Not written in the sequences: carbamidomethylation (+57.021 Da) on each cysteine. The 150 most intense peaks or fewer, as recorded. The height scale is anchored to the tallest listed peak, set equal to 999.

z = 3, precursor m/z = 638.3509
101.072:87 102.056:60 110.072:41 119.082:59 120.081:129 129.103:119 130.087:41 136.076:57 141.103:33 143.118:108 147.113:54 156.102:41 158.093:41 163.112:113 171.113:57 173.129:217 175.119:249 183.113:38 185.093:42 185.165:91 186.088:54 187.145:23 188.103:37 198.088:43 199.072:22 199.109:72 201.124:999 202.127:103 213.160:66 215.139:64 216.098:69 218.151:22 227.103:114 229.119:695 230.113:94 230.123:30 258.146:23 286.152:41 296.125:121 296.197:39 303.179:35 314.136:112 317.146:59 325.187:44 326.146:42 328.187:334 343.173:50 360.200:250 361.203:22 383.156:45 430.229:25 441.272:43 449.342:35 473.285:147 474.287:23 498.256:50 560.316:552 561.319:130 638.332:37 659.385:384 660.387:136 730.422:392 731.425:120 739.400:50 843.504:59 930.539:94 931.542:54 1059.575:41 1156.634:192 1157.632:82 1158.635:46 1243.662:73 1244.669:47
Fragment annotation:
m/z 175.119: y1
m/z 303.179: y2
m/z 360.200: y3
m/z 473.285: y4
m/z 560.316: y5
m/z 659.385: y6
m/z 730.422: y7
m/z 843.504: y8
m/z 930.539: y9
m/z 1059.575: y10
m/z 1156.634: y11
m/z 1243.662: y12
m/z 229.119: b2
m/z 328.187: b3
m/z 441.272: b4
m/z 158.093: y1-17
m/z 286.152: y2-17
m/z 343.173: y3-17
m/z 739.400: b7-18
m/z 201.124: a2
m/z 143.118: int(AV-28)
m/z 171.113: int(AV)
m/z 185.093: int(SP)
m/z 185.165: int(IV-28)
m/z 186.088: int(GQ)
m/z 187.145: int(LT-28)
m/z 188.103: int(QS-28)
m/z 198.088: int(QS-18)
m/z 199.109: int(PE-28)
m/z 213.160: int(IV)
m/z 215.139: int(LT)
m/z 216.098: int(QS)
m/z 227.103: int(PE)
m/z 230.113: int(TQ)
m/z 258.146: int(AVS)
m/z 296.125: int(SPE-18)
m/z 314.136: int(SPE)
m/z 317.146: int(TQS)
m/z 430.229: int(LTQS)
m/z 498.256: int(PESLA)
m/z 101.072: Q immonium
m/z 102.056: E immonium
m/z 202.127: a2 isotope
m/z 230.123: b2 isotope
m/z 361.203: y3 isotope
m/z 474.287: y4 isotope
m/z 561.319: y5 isotope
m/z 660.387: y6 isotope
m/z 731.425: y7 isotope
m/z 931.542: y9 isotope
m/z 1157.632: y11 isotope
m/z 1158.635: y11 2nd isotope
m/z 1244.669: y12 isotope
Putative peptide: DIVLTQSPESLAVSLGQR
Confidence: 0.99
Other contenders: none in contention
PTMs: none; Chemical formula: C82H141N23O29; Explained intensity: 85%; Cleavages seen: 15 of 17; Measured neutral mass: 1912.031 Da; Peptide ends: one end was not made by the enzyme

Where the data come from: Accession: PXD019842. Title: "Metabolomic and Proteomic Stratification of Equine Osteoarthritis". Organism(s): Equus caballus. Synovial fluid from horses with varying osteoarthritis severity was analysed by label-free proteomics, both native and after ProteoMiner depletion. The study aims to find protein markers that stratify osteoarthritis severity. Sample details: material: synovial fluid; extract: native (no depletion). Digestion was done with trypsin. The spectra were recorded on Q Exactive.